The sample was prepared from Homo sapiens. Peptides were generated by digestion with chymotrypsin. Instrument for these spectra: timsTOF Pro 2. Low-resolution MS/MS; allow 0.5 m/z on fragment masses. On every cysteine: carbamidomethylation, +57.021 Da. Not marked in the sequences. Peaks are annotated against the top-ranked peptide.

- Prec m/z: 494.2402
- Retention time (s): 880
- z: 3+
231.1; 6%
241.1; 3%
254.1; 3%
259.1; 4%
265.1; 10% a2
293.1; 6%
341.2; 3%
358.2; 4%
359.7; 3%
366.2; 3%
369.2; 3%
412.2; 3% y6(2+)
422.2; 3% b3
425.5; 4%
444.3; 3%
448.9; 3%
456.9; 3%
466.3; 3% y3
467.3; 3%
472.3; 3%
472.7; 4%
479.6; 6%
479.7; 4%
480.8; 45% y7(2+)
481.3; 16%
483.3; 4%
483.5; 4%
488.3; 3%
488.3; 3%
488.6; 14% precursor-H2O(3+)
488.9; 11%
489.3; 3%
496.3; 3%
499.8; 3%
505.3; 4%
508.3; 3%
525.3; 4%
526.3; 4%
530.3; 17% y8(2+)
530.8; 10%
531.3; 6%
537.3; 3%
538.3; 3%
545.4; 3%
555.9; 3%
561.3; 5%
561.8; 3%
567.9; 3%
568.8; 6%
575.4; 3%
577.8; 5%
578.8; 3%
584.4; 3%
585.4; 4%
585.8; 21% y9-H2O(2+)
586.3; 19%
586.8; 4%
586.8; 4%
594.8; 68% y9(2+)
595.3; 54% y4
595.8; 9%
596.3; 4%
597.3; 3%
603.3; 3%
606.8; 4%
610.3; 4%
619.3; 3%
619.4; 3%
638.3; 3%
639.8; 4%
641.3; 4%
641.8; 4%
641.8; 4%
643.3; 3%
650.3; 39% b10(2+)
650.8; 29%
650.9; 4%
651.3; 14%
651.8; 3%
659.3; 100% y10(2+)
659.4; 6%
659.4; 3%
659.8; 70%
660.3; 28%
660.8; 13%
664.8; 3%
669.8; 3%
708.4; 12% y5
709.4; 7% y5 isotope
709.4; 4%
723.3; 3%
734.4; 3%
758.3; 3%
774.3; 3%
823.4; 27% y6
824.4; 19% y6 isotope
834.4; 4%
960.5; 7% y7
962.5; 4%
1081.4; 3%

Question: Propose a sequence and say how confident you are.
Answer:
1. YEEVHDLERKY [very high]

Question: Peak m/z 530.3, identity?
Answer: m/z 530.3 is labelled y8(2+), which refers to the last 8 residues (VHDLERKY), charge 2+.

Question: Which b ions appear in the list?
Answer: b3 and b10.

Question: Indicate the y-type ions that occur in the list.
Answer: y3, y4, y5, y6, y7, y8, y9 and y10.

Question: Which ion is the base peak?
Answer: At m/z 659.3 the ion is y10(2+), which denotes the last 10 residues (EEVHDLERKY), charge 2+.